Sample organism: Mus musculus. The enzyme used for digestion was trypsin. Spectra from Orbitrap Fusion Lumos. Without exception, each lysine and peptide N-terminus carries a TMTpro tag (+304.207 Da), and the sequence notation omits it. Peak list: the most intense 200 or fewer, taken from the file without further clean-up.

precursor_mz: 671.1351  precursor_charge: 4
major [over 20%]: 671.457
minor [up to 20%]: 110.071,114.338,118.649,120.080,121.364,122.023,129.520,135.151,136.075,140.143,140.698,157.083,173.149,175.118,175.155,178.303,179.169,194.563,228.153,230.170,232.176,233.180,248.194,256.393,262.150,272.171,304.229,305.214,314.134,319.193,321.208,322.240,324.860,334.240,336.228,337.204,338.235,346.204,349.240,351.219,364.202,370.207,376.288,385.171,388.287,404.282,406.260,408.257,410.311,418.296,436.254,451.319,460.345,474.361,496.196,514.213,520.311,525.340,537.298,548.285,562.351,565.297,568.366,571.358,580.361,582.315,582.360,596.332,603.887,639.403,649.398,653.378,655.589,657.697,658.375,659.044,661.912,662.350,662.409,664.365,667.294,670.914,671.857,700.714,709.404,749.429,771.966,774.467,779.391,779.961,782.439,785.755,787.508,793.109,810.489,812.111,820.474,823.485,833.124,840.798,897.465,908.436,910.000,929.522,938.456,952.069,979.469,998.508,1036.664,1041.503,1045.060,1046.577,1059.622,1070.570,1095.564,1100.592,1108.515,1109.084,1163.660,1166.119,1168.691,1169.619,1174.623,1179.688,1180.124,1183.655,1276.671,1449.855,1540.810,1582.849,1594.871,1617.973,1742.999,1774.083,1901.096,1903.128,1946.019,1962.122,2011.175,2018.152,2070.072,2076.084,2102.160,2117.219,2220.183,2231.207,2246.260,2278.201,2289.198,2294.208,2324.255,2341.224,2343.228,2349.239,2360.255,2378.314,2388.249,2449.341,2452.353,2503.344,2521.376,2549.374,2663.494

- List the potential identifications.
  - MEVDEAEKKEEK: 0.99

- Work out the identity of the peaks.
  135.151 = reporter ion; 305.214 = whole tag; 346.204 = y3-18^2; 408.257 = a1; 436.254 = b1; 451.319 = y1; 525.340 = y5^3; 537.298 = a2; 562.351 = y2-18; 565.297 = b2; 571.358 = y4^2; 580.361 = y2; 658.375 = b9^3; 664.365 = b3; 709.404 = y3; 749.429 = y11^3; 779.391 = b4; 787.508 = y5^2; 908.436 = b5; 952.069 = y8^2; 979.469 = b6; 1108.515 = b7; 1540.810 = b8; 1774.083 = y7; 1903.128 = y8; 2018.152 = y9; 2102.160 = b10; 2117.219 = y10; 2231.207 = b11; 2246.260 = y11

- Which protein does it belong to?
  26S proteasome non-ATPase regulatory subunit 1 (Psmd1, Q3TXS7), residues 854 to 865.

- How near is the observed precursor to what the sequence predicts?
  The deviation from the calculated m/z of 671.1348 is +0.5 ppm.

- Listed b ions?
  b1, b2, b3, b4, b5, b6, b7, b8, b9, b10 and b11.